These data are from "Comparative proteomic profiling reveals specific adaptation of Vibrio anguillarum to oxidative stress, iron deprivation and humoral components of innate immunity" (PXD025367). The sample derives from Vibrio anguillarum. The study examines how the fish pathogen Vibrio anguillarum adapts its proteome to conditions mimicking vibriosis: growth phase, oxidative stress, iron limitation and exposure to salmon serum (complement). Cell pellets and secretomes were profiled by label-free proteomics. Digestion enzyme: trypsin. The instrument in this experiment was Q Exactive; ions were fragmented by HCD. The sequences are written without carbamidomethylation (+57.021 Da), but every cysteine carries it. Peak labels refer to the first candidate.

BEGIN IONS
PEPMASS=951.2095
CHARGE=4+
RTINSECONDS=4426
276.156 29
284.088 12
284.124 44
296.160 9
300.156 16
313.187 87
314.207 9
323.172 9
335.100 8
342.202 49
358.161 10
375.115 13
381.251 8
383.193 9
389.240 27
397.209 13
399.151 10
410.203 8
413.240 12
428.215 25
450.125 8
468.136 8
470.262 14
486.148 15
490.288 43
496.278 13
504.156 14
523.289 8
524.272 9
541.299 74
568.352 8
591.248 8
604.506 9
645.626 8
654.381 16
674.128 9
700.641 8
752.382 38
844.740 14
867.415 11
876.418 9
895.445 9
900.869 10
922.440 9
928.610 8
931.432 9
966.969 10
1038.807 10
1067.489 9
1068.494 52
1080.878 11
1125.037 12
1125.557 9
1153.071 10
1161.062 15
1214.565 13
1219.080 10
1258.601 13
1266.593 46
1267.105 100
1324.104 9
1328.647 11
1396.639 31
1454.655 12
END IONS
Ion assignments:
276.156	y2
389.240	y3
490.288	y4
752.382	y6
867.415	y7
1067.489	y9
1214.565	y10
922.440	y15²⁺
1068.494	y17²⁺
1125.037	y18²⁺
1266.593	y21²⁺
844.740	y21³⁺
1324.104	y22²⁺
342.202	b3
470.262	b4
541.299	b5
654.381	b6
523.289	b5-H2O
524.272	b5-NH3
1161.062	b21-NH3²⁺
314.207	a3
284.124	internal PDA
300.156	internal DAL
313.187	internal IQA
358.161	internal LED
375.115	internal DGSD
397.209	internal PDAL
399.151	internal DPDA
1267.105	y21²⁺ 13C
First choice: DIIQALLEDGSDPDALYEIEHHLFAEDFDTLEK (firm)
Modifications: none; Calculated mass: 3800.7945 Da; Mass error: +3.8 ppm; Cleavages seen: 16 of 32; Protein match: Regulator of ribonuclease activity B (rraB, A0A191W187); Protein's organism: Vibrio anguillarum; Neutral mass: 3800.809 Da